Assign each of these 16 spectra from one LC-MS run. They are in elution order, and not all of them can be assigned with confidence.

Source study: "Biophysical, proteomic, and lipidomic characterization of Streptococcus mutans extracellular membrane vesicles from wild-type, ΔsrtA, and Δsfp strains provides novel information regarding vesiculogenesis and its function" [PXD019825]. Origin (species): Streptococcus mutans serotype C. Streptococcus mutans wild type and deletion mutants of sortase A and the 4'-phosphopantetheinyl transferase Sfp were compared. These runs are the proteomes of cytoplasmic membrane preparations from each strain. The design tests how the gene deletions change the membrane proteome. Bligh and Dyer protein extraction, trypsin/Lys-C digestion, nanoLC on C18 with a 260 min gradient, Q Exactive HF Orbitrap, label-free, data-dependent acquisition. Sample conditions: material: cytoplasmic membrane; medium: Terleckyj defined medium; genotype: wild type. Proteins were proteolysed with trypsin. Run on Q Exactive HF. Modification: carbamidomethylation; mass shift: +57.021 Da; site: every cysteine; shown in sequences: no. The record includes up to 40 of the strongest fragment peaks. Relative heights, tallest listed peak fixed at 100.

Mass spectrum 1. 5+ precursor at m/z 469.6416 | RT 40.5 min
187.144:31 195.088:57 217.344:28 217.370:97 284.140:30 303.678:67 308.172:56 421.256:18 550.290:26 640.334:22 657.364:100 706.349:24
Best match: GHILEQGTPDQLFNHPQEKR
Certainty: strong
Peak identities:
m/z 195.09: b2
m/z 308.17: b3
m/z 421.26: b4
m/z 550.29: b5
m/z 640.33: y5-NH3
m/z 657.36: y5
m/z 706.35: y11^2+

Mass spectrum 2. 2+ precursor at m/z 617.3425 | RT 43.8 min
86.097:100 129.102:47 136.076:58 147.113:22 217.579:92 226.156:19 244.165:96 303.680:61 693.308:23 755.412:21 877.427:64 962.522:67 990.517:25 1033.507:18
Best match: GRAGGYMIALPK
Certainty: strong
Peak identities:
m/z 86.10: L/I immonium
m/z 129.10: y1-H2O
m/z 136.08: Y immonium
m/z 147.11: y1
m/z 226.16: y2-H2O
m/z 244.17: y2
m/z 693.31: b7
m/z 877.43: b9
m/z 962.52: a10
m/z 990.52: b10

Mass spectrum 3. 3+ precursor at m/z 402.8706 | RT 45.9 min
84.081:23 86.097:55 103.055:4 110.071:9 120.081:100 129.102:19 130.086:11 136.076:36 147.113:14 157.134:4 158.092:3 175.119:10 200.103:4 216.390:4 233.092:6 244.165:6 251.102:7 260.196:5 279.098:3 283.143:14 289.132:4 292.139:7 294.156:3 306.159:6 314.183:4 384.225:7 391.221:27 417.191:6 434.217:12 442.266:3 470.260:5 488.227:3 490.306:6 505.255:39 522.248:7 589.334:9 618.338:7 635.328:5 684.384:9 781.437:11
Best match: FYDPGHVMLK
Certainty: very strong
Peak identities:
m/z 84.08: K-NH3 immonium
m/z 86.10: L/I immonium
m/z 110.07: H immonium
m/z 120.08: F immonium
m/z 129.10: y1-H2O
m/z 130.09: y1-NH3
m/z 136.08: Y immonium
m/z 147.11: y1
m/z 251.10: int. YD-CO
m/z 260.20: y2
m/z 279.10: int. YD
m/z 283.14: a2
m/z 292.14: int. PGH
m/z 294.16: int. GHV
m/z 314.18: y5^2+
m/z 391.22: y7^2+
m/z 490.31: y4
m/z 522.25: int. PGHVM
m/z 635.33: int. PGHVML
m/z 684.38: y6
m/z 781.44: y7
Probably co-isolated: FKELAIAQMR, charge 3, m/z 402.89; its peaks: y1 175.12, y2 306.16, y3 434.22, y4 505.26, b5 589.33, y5 618.34

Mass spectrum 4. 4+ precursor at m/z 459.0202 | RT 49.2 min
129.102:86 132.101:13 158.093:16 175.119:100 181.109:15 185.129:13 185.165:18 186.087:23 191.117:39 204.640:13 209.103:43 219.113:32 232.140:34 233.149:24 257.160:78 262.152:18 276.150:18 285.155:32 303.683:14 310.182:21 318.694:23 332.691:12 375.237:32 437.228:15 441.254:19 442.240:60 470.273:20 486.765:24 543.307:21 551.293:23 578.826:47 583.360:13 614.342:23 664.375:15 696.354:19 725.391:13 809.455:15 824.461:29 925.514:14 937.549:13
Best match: ANPQAHIPKVKIVDFR
Certainty: weak
Peak identities:
m/z 158.09: a2
m/z 175.12: y1
m/z 186.09: b2
m/z 219.11: y3^2+

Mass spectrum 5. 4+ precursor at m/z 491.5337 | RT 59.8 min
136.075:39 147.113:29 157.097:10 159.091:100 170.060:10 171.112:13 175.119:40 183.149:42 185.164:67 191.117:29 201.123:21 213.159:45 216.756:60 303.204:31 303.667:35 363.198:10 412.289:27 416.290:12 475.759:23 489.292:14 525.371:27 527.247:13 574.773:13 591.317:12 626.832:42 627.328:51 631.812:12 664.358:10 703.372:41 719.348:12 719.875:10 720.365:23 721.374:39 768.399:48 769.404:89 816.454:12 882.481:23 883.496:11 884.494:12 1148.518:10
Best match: KIVAIWAEDDRHLIGVK
Certainty: strong
Peak identities:
m/z 147.11: y1
m/z 159.09: W immonium
m/z 303.20: y3
m/z 412.29: b4
m/z 416.29: y4
m/z 525.37: b5
m/z 591.32: y10^2+
m/z 626.83: y11^2+
m/z 627.33: y11^2+ 13C
m/z 719.88: y12^2+

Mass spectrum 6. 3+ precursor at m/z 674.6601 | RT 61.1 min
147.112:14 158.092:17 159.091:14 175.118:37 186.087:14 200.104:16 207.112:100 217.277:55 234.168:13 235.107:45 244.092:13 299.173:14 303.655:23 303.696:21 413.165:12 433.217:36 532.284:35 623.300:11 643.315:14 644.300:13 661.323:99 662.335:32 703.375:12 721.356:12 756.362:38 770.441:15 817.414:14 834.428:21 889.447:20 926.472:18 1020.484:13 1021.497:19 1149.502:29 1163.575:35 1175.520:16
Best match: SFLQGWKDENGVEVNSGR
Certainty: strong
Peak identities:
m/z 158.09: y1-NH3
m/z 159.09: W immonium
m/z 175.12: y1
m/z 186.09: int. QG
m/z 207.11: a2
m/z 235.11: b2
m/z 244.09: int. EN
m/z 299.17: int. LQG
m/z 433.22: y4
m/z 532.28: y5
m/z 643.32: y6-H2O
m/z 644.30: y6-NH3
m/z 661.32: y6
m/z 817.41: y8
m/z 1175.52: y11

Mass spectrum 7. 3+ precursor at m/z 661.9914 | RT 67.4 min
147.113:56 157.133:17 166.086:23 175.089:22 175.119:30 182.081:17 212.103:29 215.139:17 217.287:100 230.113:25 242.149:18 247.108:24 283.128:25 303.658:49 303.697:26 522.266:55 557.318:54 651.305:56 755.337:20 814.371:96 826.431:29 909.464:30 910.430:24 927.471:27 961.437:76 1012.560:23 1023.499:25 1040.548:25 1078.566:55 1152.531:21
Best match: KYYPETQIFYESPYR
Certainty: strong
Peak identities:
m/z 175.12: y1
m/z 522.27: y4
m/z 651.31: y5
m/z 814.37: y6
m/z 910.43: b7
m/z 961.44: y7
m/z 1023.50: b8

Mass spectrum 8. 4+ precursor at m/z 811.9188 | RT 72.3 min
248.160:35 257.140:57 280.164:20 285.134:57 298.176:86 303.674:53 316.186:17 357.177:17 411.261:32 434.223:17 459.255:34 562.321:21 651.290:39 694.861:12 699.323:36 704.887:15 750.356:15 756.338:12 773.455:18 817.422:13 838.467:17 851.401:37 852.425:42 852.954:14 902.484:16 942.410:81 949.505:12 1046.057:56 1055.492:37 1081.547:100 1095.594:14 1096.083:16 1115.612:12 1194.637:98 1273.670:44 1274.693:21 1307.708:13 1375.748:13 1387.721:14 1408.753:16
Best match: HFDWLGADIVTEKNEKRPVYGVISSNAAK
Certainty: strong
Peak identities:
m/z 257.14: a2
m/z 285.13: b2
m/z 357.18: int. LGAD
m/z 699.32: b5
m/z 756.34: b6
m/z 852.43: b22^3+
m/z 942.41: b8
m/z 1046.06: y19^2+
m/z 1055.49: b9
m/z 1095.59: y20^2+
m/z 1273.67: y24^2+

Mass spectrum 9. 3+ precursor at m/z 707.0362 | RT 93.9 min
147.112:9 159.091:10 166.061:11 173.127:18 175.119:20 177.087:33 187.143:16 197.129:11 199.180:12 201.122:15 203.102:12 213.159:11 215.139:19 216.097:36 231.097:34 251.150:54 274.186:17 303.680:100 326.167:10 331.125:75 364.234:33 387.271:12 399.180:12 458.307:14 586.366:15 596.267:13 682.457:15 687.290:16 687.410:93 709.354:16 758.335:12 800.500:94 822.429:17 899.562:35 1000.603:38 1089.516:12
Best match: TNDIAGDGTTTATVLTQAIVR with an M+1 precursor
Certainty: strong
Peak identities:
m/z 173.13: int. TV-CO
m/z 175.12: y1
m/z 187.14: int. LT-CO
m/z 197.13: int. LT-H2O
m/z 201.12: int. TV
m/z 203.10: int. TT
m/z 213.16: int. VL
m/z 215.14: int. LT
m/z 216.10: b2
m/z 274.19: y2
m/z 331.13: b3
m/z 387.27: y3
m/z 458.31: y4
m/z 586.37: y5
m/z 687.29: b7
m/z 687.41: y6
m/z 800.50: y7
m/z 899.56: y8
m/z 1000.60: y9

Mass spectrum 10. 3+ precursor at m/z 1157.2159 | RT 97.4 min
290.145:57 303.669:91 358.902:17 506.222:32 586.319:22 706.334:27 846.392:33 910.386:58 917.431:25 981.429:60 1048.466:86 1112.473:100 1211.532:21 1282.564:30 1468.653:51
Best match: IKTENPGFDAALNTVQSSQADAVMAGM(ox)SITDDR
Certainty: strong
Peak identities:
m/z 290.15: y2
m/z 506.22: y4
m/z 586.32: b5
m/z 706.33: y6
m/z 846.39: y8-CH4SO
m/z 910.39: y8
m/z 917.43: y9-CH4SO
m/z 981.43: y9
m/z 1048.47: y10-CH4SO
m/z 1112.47: y10
m/z 1211.53: y11
m/z 1282.56: y12
m/z 1468.65: y14

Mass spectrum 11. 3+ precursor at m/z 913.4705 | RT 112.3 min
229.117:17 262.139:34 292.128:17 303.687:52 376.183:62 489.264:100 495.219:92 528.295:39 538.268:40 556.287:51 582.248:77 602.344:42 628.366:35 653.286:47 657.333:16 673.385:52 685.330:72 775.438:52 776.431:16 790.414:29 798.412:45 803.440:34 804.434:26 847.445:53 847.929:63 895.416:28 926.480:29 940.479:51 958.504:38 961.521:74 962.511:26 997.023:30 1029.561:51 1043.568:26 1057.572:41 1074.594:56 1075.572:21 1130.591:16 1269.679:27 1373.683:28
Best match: SAIKEVFWIYQDQTNELAILNDK
Certainty: very strong
Peak identities:
m/z 262.14: y2
m/z 376.18: y3
m/z 489.26: y4
m/z 602.34: y5
m/z 628.37: b6
m/z 673.39: y6
m/z 775.44: b7
m/z 961.52: b8
m/z 1029.56: y9
m/z 1057.57: b9-NH3
m/z 1074.59: b9
m/z 1130.59: y10
m/z 1373.68: y12

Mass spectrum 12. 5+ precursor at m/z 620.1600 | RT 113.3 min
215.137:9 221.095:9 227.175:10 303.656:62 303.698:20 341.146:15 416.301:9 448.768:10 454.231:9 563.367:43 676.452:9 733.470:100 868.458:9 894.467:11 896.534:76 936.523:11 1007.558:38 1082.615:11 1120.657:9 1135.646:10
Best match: ILAQLPNRDVIKPQDLSLWYGLFLRK
Certainty: strong
Peak identities:
m/z 227.18: b2
m/z 341.15: int. PQD
m/z 416.30: y3
m/z 448.77: y7^2+
m/z 454.23: int. PQDL
m/z 563.37: y4
m/z 676.45: y5
m/z 733.47: y6
m/z 896.53: y7
m/z 1082.62: y8
m/z 1120.66: b10

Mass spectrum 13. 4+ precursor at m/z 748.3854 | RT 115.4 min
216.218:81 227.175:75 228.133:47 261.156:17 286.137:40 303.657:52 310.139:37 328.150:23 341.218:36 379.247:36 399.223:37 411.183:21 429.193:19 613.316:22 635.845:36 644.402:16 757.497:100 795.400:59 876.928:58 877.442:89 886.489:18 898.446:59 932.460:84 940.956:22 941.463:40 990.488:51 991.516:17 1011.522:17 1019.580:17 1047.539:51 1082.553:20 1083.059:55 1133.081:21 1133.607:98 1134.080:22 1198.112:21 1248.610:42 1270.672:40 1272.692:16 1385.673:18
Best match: LIGDPTETALVQYGFDHNFDIREVLK
Certainty: very strong
Peak identities:
m/z 227.18: b2
m/z 228.13: int. VQ
m/z 286.14: int. IGD
m/z 310.14: int. PTE-H2O
m/z 328.15: int. PTE
m/z 341.22: int. LVQ
m/z 379.25: y6^2+
m/z 399.22: b4
m/z 429.19: int. PTET
m/z 613.32: int. PTETAL
m/z 635.85: y10^2+
m/z 644.40: y5
m/z 757.50: y6
m/z 795.40: y13^2+
m/z 876.93: y14^2+
m/z 898.45: b9
m/z 932.46: y15-NH3^2+
m/z 940.96: y15^2+
m/z 941.46: y15^2+ 13C
m/z 990.49: y16^2+
m/z 1011.52: b10
m/z 1019.58: y8
m/z 1082.55: y18^2+
m/z 1133.08: y19^2+
m/z 1133.61: y9
m/z 1270.67: y10

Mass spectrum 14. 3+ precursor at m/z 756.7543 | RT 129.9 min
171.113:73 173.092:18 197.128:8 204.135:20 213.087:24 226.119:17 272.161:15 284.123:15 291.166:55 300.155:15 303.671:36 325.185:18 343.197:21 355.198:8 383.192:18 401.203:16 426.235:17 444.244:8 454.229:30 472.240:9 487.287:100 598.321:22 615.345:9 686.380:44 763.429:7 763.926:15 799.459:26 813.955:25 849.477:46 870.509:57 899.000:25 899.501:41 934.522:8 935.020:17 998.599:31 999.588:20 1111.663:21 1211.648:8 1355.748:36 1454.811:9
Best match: GIETAVATAVDELKAIAQPVSGK
Certainty: very strong
Peak identities:
m/z 171.11: b2
m/z 173.09: int. TA
m/z 197.13: int. PV
m/z 204.14: y2
m/z 226.12: int. QP
m/z 272.16: a3
m/z 291.17: y3
m/z 300.16: b3
m/z 325.19: int. QPV
m/z 343.20: int. TAVA
m/z 383.19: b4-H2O
m/z 401.20: b4
m/z 444.24: a5
m/z 454.23: b5-H2O
m/z 472.24: b5
m/z 487.29: y5
m/z 598.32: y6-NH3
m/z 615.35: y6
m/z 686.38: y7
m/z 763.43: y15^2+
m/z 799.46: y8
m/z 813.96: y16^2+
m/z 849.48: y17^2+
m/z 870.51: y9
m/z 899.00: y18^2+
m/z 899.50: y18^2+ 13C
m/z 934.52: y19^2+
m/z 935.02: y19^2+ 13C
m/z 998.60: y10
m/z 1355.75: y13
m/z 1454.81: y14

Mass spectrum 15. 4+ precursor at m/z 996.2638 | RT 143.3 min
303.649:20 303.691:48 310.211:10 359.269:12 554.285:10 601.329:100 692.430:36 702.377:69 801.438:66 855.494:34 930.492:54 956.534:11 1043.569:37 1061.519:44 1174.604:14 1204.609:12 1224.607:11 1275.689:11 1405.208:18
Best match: LTLDELFEKKDEIALEVQHQVAEEMSTYGYIIVK
Certainty: weak
Peak identities:
m/z 310.21: b3-H2O
m/z 359.27: y3
m/z 554.29: b5-H2O
m/z 692.43: y6
m/z 855.49: y7
m/z 956.53: y8
m/z 1043.57: y9
m/z 1174.60: y10
m/z 1204.61: y21^2+
m/z 1275.69: b22^2+

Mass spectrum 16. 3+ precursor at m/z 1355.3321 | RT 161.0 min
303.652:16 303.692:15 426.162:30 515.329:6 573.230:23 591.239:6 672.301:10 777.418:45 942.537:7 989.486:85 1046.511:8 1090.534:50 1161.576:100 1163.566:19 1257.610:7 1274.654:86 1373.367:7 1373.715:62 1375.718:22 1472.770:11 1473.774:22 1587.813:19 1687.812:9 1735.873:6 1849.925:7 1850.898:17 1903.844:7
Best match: EAGADFVGEDDLVQKINGGWLDFDVVIATPDMMAIVGR
Certainty: strong
Peak identities:
m/z 426.16: b5-H2O
m/z 515.33: y5
m/z 573.23: b6-H2O
m/z 591.24: b6
m/z 672.30: b7-H2O
m/z 777.42: y7
m/z 989.49: y9
m/z 1090.53: y10
m/z 1161.58: y11
m/z 1257.61: y12-NH3
m/z 1274.65: y12
m/z 1373.72: y13
m/z 1472.77: y14
m/z 1587.81: y15
m/z 1687.81: b16
m/z 1849.93: y17